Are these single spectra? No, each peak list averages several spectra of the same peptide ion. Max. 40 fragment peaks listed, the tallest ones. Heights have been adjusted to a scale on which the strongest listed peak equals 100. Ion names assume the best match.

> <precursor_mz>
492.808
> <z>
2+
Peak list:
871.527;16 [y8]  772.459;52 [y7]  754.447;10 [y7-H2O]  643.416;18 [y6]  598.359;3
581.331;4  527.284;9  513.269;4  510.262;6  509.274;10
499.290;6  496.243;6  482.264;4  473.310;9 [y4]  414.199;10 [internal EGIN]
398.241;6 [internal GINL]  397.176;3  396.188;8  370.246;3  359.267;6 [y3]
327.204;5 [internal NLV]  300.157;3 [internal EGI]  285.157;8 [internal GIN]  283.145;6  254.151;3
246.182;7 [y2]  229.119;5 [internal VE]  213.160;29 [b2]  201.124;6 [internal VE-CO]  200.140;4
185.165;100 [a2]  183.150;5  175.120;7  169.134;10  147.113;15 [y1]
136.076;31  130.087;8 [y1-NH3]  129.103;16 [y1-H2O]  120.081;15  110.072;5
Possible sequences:
1) IVEGINLVK | 0.99
Modifications: none | Matched intensity: 68% | Bonds covered: 7 of 8 | Protein: Large ribosomal subunit protein uL24 (rplX, P60624)

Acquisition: Derived from Escherichia coli. Fragmentation by HCD.